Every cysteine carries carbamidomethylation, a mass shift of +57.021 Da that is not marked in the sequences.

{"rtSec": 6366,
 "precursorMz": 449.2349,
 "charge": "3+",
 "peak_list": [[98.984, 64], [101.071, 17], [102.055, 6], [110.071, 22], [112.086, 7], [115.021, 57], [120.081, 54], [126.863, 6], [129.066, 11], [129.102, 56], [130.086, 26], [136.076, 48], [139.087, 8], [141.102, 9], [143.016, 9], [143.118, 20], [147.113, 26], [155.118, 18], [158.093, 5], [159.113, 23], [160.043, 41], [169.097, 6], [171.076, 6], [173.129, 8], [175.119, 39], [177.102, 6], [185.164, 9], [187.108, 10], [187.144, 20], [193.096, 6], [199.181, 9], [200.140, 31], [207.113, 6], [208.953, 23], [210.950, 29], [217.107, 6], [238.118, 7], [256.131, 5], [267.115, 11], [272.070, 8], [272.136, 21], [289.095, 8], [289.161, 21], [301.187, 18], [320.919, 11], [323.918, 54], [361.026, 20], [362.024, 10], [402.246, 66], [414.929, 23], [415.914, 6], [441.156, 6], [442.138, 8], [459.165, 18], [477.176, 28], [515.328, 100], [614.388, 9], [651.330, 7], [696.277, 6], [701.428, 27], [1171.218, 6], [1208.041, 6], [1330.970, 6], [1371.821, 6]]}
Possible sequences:
1. QCSTPASVIINR [high, 99%]
Modified residues: only the fixed ones | Chemical formula: C55H96N18O19S | Calculated mass: 1344.6820 Da | Explained intensity: 30% | Bonds covered: 7 of 11 | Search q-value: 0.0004 | Protein match: Outer membrane protein assembly factor BamA (bamA, O25369) | Location: 613-624 | Protein's organism: Helicobacter pylori | Neutral mass: 1344.683 Da | Residues whose order the peaks leave open: Q1-C2, S3-T4, P5-A6, S7-V8
Ion assignments:
515.328  y4
402.246  y3
175.119  y1
477.176  b4
701.428  y6
289.161  y2
272.136  y2-NH3
459.165  b4-H2O
101.071  a1
272.070  b2-NH3
289.095  b2
238.118  internal-PAS-H2O
112.086  imm(R-NH3)
256.131  internal-PAS
158.093  y1-NH3

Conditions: The sample: organism: Helicobacter pylori. Digested with trypsin.